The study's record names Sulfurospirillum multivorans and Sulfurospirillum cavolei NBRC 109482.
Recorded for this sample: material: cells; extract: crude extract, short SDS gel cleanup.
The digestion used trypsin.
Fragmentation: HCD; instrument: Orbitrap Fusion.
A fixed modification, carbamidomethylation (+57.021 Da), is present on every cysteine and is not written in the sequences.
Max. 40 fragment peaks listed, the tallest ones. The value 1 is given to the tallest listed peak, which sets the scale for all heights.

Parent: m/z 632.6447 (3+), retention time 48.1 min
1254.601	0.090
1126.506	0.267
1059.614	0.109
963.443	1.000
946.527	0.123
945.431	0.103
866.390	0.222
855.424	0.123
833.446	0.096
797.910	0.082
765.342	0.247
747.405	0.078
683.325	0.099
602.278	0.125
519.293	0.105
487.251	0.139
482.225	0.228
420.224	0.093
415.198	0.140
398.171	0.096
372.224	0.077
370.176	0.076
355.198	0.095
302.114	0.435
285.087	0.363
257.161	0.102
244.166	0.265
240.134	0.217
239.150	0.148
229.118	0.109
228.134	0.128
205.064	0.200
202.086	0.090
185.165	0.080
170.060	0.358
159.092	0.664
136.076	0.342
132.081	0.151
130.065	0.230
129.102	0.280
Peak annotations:
y2	244.17
y3	372.22
y4	487.25
y5	602.28
y6	765.34
y7	866.39
y8	963.44
y8^2	482.23
y9	1126.51
y10	1254.60
y13^2	797.91
y14^2	855.42
b2	302.11
b3	415.20
y1-H2O	129.10
y3-NH3	355.20
y8-H2O	945.43
y11-NH3^2	683.33
int. VQ	228.13
int. DL	229.12
int. QK	257.16
int. QKY	420.22
int. VQKY	519.29
immonium Y	136.08
immonium W	159.09
Top candidate: WDLVQKYPTYDDQPK, 0.99
Mods: none | Calculated mass: 1894.9101 Da | Error: +1.1 ppm | Source protein: Formate dehydrogenase, catalytic subunit alpha FdhA (fdhA3, A0AA86AQU3) | Protein positions: 774-788 | Species: Sulfurospirillum multivorans | Observed mass: 1894.912 Da | Order not shown by the fragments: V4-Q5, P14-K15